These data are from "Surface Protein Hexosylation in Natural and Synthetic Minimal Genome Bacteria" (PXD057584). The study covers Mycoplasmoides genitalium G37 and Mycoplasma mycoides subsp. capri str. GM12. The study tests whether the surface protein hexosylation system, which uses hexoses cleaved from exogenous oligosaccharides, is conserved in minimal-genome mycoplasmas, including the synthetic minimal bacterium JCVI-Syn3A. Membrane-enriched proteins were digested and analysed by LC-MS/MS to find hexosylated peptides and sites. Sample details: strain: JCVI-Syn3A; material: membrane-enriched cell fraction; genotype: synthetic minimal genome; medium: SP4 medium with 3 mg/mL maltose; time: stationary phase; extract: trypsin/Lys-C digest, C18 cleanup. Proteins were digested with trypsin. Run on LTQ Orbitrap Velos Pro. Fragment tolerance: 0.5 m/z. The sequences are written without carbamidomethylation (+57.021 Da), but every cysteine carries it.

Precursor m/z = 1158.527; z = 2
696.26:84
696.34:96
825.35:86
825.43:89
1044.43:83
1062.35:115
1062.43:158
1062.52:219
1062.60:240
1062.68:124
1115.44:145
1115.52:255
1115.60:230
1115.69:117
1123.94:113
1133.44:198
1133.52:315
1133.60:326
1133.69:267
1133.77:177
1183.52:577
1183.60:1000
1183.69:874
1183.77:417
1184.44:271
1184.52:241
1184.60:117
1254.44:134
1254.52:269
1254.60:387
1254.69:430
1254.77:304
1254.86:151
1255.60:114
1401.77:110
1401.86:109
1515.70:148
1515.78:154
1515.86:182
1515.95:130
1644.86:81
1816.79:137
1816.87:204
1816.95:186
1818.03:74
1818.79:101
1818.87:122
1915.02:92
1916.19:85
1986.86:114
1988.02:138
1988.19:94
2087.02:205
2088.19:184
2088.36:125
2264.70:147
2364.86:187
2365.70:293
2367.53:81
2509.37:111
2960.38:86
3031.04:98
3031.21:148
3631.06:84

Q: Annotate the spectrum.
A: 696.34 y5; 825.43 y6; 1044.43 b11-H2O or y19(2+); 1062.60 b11; 1115.52 b12-H2O; 1133.60 b12; 1183.60 y9; 1254.69 y10; 1401.77 y11; 1515.86 y13; 1644.86 y14; 1816.87 y16; 1986.86 y18; 1988.02 y18 iso1

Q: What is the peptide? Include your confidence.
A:
1) DITAVGDEGGFAPNFEWAYEK - 0.99

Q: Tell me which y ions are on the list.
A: y5, y6, y9, y10, y11, y13, y14, y16 and y18.

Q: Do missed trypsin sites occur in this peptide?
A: There are none.

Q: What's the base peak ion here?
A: The ion y9 gives the peak at m/z 1183.60; it corresponds to the last 9 residues (PNFEWAYEK), charge 1+.